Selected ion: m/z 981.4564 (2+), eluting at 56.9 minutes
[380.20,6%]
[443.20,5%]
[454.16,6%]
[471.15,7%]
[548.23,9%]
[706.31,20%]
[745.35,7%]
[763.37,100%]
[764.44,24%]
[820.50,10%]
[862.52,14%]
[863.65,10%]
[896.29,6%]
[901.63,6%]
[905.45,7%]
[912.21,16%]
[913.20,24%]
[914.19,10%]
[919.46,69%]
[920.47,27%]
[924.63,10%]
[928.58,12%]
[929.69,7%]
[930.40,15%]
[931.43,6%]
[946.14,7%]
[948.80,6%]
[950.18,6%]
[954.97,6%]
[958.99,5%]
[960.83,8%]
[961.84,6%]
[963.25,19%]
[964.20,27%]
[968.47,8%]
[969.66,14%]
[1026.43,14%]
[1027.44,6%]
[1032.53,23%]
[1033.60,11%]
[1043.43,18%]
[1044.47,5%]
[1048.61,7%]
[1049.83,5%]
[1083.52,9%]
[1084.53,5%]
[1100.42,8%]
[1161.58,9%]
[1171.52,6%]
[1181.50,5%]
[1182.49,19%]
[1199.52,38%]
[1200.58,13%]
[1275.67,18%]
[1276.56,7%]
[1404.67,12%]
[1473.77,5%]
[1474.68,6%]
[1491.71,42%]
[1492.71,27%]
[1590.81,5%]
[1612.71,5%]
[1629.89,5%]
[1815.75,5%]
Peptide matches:
- (+57.02)-GPC(+57.02)VSENELGVGGTSQWK	fair
Observed mass: 1960.898 Da
Annotated peaks: 454.16 is b4-NH3+ | 471.15 is b4+ | 548.23 is y4+ | 706.31 is y6+ | 745.35 is y7-H2O+ | 763.37 is y7+ | 764.44 is y7+ 13C | 862.52 is y8+ | 912.21 is b8-H2O+ | 913.20 is b8-NH3+ | 914.19 is b8-NH3+ 13C | 919.46 is y9+ | 920.47 is y9+ 13C | 924.63 is y17++ | 930.40 is b8+ | 931.43 is b8+ 13C | 1026.43 is b9-NH3+ | 1027.44 is b9-NH3+ 13C | 1032.53 is y10+ | 1033.60 is y10+ 13C | 1043.43 is b9+ | 1044.47 is b9+ 13C | 1083.52 is b10-NH3+ | 1084.53 is b10-NH3+ 13C | 1100.42 is b10+ | 1161.58 is y11+ | 1171.52 is a11+ | 1181.50 is b11-H2O+ | 1182.49 is b11-NH3+ | 1199.52 is b11+ | 1200.58 is b11+ 13C | 1275.67 is y12+ | 1276.56 is y12+ 13C | 1404.67 is y13+ | 1473.77 is y14-H2O+ | 1474.68 is y14-NH3+ | 1491.71 is y14+ | 1492.71 is y14+ 13C | 1590.81 is y15+ | 1612.71 is b16-NH3+ | 1629.89 is b16+ | 1815.75 is b17+

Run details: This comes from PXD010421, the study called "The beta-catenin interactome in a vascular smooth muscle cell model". The origin of the sample is Rattus norvegicus. The sample: strain: A10 (ATCC CRL-1476); material: aortic vascular smooth muscle cells; medium: high glucose DMEM with 10% fetal bovine serum; treatment: rabbit serum control pull-down; extract: immunoprecipitate eluate. Digestion was done with trypsin. Instrument: LTQ Orbitrap Elite; fragmentation: CID. Expect fragment mass errors of up to 0.5 m/z.